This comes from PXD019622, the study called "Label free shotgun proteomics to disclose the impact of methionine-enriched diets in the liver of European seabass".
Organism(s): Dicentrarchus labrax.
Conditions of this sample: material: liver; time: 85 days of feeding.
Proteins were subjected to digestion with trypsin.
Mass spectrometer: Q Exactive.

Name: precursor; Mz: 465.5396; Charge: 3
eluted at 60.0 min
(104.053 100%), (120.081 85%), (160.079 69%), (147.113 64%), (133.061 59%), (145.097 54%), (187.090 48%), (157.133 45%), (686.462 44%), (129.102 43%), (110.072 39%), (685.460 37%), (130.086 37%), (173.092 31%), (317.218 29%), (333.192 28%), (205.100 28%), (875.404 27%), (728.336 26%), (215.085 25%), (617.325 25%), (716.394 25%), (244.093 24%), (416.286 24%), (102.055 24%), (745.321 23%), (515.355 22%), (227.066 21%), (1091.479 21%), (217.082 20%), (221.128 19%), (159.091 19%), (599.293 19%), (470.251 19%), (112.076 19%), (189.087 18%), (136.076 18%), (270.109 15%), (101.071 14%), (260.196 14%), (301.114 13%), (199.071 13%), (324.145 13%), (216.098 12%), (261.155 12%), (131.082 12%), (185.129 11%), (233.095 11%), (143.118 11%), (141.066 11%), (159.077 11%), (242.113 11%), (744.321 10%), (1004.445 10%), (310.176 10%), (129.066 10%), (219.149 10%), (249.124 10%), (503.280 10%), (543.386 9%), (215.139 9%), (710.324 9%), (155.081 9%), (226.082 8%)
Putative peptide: MTASEFEEHWK
Match probability: 99%
Modifications: none
Error: -0.2 ppm
Matched intensity: 40%
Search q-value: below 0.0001
From protein: Histamine N-methyltransferase (LOC127366032, A0A8C4HZB9)
Position in protein: 118-128
Taxon: Dicentrarchus labrax
Observed mass: 1393.597 Da
Order taken from the database: M1-T2
Annotated peaks:
104.053: M immonium
120.081: F immonium
147.113: y1
129.102: y1-H2O
110.072: H immonium
130.086: y1-NH3
333.192: y2
205.100: a2
875.404: y6
728.336: y5
215.085: b2-H2O
102.055: E immonium
1091.479: y8
159.091: W immonium
599.293: y4
470.251: y3
233.095: b2
1004.445: y7
710.324: y5-H2O
Likely also present: DQGIVVGIK [z=2] - b2 244.093, y2 260.196, b3 301.114, y3 317.218, y4 416.286, y5 515.355, y7 685.460